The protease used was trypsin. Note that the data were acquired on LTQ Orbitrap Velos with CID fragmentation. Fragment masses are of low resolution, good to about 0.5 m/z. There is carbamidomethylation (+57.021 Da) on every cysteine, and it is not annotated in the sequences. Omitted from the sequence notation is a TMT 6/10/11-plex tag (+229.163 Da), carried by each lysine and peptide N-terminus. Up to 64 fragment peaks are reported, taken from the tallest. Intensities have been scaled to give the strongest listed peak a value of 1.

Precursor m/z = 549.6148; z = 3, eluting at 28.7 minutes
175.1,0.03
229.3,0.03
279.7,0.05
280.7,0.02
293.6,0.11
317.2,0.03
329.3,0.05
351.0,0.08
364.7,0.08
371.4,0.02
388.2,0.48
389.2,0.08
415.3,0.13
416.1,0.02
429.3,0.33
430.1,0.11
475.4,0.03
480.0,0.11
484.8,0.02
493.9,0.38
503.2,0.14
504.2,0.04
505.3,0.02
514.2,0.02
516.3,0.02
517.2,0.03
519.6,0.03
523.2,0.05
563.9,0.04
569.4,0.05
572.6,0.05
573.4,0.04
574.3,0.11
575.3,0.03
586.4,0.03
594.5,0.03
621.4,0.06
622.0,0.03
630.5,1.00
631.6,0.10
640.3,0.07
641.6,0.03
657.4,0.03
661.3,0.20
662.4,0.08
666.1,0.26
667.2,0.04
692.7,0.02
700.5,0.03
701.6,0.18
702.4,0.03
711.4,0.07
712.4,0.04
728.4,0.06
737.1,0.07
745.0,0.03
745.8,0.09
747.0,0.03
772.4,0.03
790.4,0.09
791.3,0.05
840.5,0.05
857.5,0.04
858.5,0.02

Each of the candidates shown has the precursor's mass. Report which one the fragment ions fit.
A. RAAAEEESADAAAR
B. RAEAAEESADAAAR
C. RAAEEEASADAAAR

B, sequence RAEAAEESADAAAR.

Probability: 99%
Fragment assignments:
175.1: y1
317.2: y3
388.2: y4
503.2: y5
574.3: y6
661.3: y7
790.4: y8
586.4: b3
293.6: b3++
657.4: b4
728.4: b5
857.5: b6
493.9: b7++
630.5: b10++
666.1: b11++
701.6: b12++
640.3: b4-NH3
711.4: b5-NH3
840.5: b6-NH3
429.3: a2
389.2: y4 isotope
504.2: y5 isotope
575.3: y6 isotope
662.4: y7 isotope
712.4: b5-NH3 isotope
791.3: y8 isotope
858.5: b6 isotope